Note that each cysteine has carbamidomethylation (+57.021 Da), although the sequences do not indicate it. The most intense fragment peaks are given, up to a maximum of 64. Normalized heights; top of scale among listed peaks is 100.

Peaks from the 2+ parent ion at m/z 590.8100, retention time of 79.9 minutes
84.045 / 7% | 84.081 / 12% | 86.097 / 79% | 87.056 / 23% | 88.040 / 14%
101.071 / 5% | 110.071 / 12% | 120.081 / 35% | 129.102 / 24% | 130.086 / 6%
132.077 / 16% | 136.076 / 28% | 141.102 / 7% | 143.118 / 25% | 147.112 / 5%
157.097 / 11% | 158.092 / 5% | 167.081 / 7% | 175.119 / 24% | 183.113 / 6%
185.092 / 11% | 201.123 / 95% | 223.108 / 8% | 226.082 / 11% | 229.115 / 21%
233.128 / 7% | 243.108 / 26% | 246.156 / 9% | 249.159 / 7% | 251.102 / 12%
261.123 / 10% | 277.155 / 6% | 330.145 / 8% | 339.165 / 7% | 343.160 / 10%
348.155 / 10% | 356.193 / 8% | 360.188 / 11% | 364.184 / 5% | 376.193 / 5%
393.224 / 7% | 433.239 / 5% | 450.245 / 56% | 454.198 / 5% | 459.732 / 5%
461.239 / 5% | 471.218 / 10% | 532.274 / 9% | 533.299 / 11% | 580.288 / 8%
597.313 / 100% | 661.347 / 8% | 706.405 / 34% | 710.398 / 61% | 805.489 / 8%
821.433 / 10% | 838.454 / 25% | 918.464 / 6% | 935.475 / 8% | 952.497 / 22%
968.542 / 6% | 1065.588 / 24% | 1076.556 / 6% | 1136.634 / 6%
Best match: DLNQLFGFAR (high, 99%)
Modifications: none
Mass error: +1.5 ppm
Explained intensity: 65%
Ion assignments: immonium Q-17 = 84.045 | immonium L/I = 86.097 | immonium N = 87.056 | a1 = 88.040 | immonium Q = 101.071 | immonium F = 120.081 | y1-17 = 158.092 | y1 = 175.119 | a2 = 201.123 | b2 = 229.115 | int NQ = 243.108 | y2 = 246.156 | b3 = 343.160 | int LNQ = 356.193 | y3-17 = 376.193 | y3 = 393.224 | y4 = 450.245 | b4 = 471.218 | y9^2+ = 533.299 | y5-17 = 580.288 | y5 = 597.313 | y6 = 710.398 | y7-17 = 821.433 | y7 = 838.454 | y8 = 952.497 | y9 = 1065.588

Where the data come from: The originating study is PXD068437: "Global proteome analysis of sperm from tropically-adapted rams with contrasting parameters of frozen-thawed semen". The sample was prepared from Ovis aries. Washed sperm lysed in urea buffer, acetone-precipitated, reduced with DTT, alkylated with iodoacetamide, trypsin digested, C18 desalted; nano-UHPLC C18 with 170 min gradient, Q Exactive Plus, positive-mode DDA top-20 HCD, technical duplicates. Sample conditions: strain: hair sheep. Proteolysis: trypsin. Measurements were performed with Q Exactive Plus as the instrument.